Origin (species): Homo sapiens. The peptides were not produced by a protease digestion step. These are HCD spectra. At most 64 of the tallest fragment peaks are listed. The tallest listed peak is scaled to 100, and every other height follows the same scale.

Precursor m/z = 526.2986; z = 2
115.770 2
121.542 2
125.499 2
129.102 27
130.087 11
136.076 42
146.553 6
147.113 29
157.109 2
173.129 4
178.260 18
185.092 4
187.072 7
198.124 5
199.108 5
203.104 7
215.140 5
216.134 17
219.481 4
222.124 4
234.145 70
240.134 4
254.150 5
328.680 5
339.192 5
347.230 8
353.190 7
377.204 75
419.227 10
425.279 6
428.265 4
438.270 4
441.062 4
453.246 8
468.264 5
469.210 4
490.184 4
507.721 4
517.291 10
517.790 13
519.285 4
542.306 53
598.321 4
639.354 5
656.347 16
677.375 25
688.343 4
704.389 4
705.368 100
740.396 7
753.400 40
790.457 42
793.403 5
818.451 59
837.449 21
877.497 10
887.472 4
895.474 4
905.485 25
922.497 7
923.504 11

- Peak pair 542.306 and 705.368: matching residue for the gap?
  The observed gap, 163.062, agrees with the residue mass of tyrosine (Y), 163.063.

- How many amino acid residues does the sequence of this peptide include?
  Peptide length = 9 residues.

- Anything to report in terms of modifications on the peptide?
  No modification to report.

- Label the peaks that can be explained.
  m/z 147.113: y1 +K
m/z 234.145: y2 +S
m/z 347.230: y3 +I
m/z 428.265: b4
m/z 542.306: b5 +N
m/z 705.368: b6 +Y
m/z 353.190: b6^2
m/z 818.451: b7 +I
m/z 905.485: b8 +S
m/z 453.246: b8^2
m/z 129.102: y1-H2O
m/z 130.087: y1-NH3
m/z 216.134: y2-H2O
m/z 688.343: b6-NH3
m/z 887.472: b8-H2O
m/z 677.375: a6
m/z 790.457: a7
m/z 517.291: precursor-H2O^2
m/z 517.790: precursor-NH3^2
m/z 136.076: imm. Y

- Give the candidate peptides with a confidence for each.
  RLASNYISK (confidence 99%)